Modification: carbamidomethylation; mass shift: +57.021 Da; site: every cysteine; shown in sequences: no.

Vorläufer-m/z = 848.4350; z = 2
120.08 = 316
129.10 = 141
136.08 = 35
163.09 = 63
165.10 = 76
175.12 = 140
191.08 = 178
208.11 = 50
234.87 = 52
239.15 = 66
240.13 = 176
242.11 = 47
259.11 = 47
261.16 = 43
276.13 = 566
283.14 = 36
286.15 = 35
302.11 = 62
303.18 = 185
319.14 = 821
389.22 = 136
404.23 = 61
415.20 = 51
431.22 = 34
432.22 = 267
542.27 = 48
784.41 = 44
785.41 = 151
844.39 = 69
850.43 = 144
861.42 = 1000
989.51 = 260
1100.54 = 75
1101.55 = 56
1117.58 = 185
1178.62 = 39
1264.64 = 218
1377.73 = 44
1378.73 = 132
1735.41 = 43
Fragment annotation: y(1) (175.12); y(2) (303.18); y(7) (861.42); y(8) (989.51); y(11) (1377.73); b(1) (191.08); b(2) (319.14); b(3) (432.22); b(9) (1117.58); b(10) (1264.64); y(2)-NH3 (286.15); y(7)-NH3 (844.39); b(2)-NH3 (302.11); b(3)-NH3 (415.20); a(1) (163.09); a(3) (404.23); int. LF (261.16); int. FQ (276.13); int. QLF (389.22); immonium F (120.08)
Proposed peptide: [Carbamyl]-FQLFQKPANFEQR, probability 99%
Formula: C78H114N22O21
Precursor error: +1.5 ppm
Matched intensity: 76%
Backbone bonds with an ion: 9 of 12
Taxon: Homo sapiens
Order not shown by the fragments: F4-Q5, P7-N9

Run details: The sample originates from Homo sapiens. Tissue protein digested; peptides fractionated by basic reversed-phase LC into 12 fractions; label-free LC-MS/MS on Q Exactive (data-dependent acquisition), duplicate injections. Conditions of this sample: material: lung tissue; clinical group: lung squamous cell carcinoma tumor; method: label-free LC-MS/MS, Q Exactive, basic reversed-phase fractionation; fraction: bRPLC fraction 09. The proteins had been digested by trypsin. Fragmentation: HCD.